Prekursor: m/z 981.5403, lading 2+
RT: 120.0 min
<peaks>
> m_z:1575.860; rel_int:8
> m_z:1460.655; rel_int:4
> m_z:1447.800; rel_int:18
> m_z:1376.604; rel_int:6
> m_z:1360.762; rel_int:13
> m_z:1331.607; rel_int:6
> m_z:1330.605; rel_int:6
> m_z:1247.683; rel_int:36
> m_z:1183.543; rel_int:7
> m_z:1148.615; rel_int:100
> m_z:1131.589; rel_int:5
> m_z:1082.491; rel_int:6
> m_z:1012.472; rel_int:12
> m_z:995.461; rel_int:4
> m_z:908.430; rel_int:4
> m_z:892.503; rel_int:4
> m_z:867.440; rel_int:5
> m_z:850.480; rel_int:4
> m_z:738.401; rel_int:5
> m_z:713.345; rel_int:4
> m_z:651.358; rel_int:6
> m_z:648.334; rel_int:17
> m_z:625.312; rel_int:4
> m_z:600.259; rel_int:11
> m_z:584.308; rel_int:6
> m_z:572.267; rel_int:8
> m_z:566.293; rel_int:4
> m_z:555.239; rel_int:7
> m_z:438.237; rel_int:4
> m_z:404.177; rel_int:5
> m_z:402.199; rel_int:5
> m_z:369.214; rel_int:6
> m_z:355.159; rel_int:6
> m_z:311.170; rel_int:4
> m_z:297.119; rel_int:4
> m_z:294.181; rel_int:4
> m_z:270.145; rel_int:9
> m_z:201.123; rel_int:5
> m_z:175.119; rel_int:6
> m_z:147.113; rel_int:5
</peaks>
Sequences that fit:
1. ISSVQSIVPALEIANAH(cam)R, probability 70%
What each peak is: y1 175.119, b2 201.123, b3-H2O 270.145, b4-H2O 369.214, internal-SSVQ 402.199, y10-NH3^2 566.293, b6-H2O 584.308, y5 625.312, y6 738.401, y7 867.440, y10-NH3 1131.589, y10 1148.615, y11 1247.683, y12 1360.762, y13 1447.800, y14 1575.860

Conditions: The biological material was derived from Mus musculus. The sample: genotype: wild type. The peptides come from proteins digested with trypsin. Instrument: Q Exactive Plus; fragmentation: HCD.